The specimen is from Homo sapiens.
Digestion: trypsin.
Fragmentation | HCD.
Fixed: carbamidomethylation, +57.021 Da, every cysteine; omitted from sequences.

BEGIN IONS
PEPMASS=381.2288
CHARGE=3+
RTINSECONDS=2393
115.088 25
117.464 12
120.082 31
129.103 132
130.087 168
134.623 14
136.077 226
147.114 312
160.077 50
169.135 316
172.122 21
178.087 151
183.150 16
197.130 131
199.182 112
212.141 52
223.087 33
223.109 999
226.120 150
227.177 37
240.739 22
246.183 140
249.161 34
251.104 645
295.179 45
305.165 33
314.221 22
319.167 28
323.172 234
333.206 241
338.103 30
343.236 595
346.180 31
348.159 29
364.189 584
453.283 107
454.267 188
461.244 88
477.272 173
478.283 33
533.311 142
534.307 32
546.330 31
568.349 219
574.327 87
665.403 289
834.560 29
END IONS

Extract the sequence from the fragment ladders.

The precursor ion (m/z 381.2288, charge 3+) has a neutral mass of 1140.665 Da.

y ions in order from the C-terminus, measured from water plus a proton (19.018):
y1 147.114: +128.096 = K
y2 246.183: +99.069 = V
y3 343.236: +97.053 = P
y5 568.349: +225.113 = a gap (could be P + Q, in either order)
y6 665.403: +97.054 = P
Difference between MH+ and the last y ion: 476.27 = an unresolved gap

The b series is read from the N-terminus and starts from a proton (1.007):
b2 251.104: +250.097 = a gap (could be S + Y, in either order)
b3 364.189: +113.085 = L/I
b4 477.272: +113.083 = L/I
b5 574.327: +97.055 = P

Sequence with mass gaps: {250.097}LLP{225.113}PVK. Mass does not tell L from I, so L stands for either.

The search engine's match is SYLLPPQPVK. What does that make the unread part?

The gap of 250.097 is SY, calculated 250.095.
The gap of 225.113 is PQ, calculated 225.111.
Peptide mass: 1140.654 Da (calculated).

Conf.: confident
Peak labels: 223.109 (a2), 251.104 (b2), 343.236 (y3), 364.189 (b3), 169.135 (internal PV-CO), 147.114 (y1), 665.403 (y6), 333.206 (y6^2), 323.172 (internal PPQ), 136.077 (immonium Y), 568.349 (y5), 454.267 (y4-NH3), 477.272 (b4), 130.087 (y1-NH3), 226.120 (internal PQ), 246.183 (y2), 129.103 (y1-H2O), 197.130 (internal PV), 199.182 (internal LL-CO), 453.283 (y4-H2O), 574.327 (b5), 227.177 (internal LL), 346.180 (b3-H2O), 546.330 (a5), 172.122 (y3^2)